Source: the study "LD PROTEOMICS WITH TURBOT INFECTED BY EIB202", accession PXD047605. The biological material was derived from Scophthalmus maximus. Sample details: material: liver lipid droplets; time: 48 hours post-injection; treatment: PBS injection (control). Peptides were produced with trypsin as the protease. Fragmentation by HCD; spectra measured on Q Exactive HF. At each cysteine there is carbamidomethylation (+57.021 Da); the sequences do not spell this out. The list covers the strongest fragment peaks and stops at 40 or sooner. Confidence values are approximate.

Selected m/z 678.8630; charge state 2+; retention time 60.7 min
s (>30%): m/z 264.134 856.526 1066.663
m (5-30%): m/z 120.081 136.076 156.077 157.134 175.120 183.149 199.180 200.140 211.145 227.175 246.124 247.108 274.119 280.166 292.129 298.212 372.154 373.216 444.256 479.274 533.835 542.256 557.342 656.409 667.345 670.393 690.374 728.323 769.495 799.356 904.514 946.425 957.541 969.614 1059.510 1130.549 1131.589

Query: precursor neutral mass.
That works out to 1355.711 Da: (m/z − 1.00728) × 2.

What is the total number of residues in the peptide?
13 amino acid residues.

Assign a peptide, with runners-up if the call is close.
LLAIFAADGESLH
Confidence in the match: confident, 99%

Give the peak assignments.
{"y1+ +H": 156.077, "y5+": 542.256, "y7+ +AD": 728.323, "y8+ +A": 799.356, "y9+ +F": 946.425, "y10+ +I": 1059.510, "y11+ +A": 1130.549, "b2+ +LL": 227.175, "b3+ +A": 298.212, "a2+": 199.180, "Imm-F": 120.081}

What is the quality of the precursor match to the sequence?
The error is +2.2 ppm relative to the theoretical m/z of 678.8615.

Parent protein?
Transporter (F2P81_006492, A0A2U9BVG3), residues 581 to 593 (other genes whose proteins hold it: 1).

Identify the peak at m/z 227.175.
m/z: 227.175 | Ion: b2+ | Description: the first 2 residues (LL), charge 1+

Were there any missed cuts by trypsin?
Zero missed sites.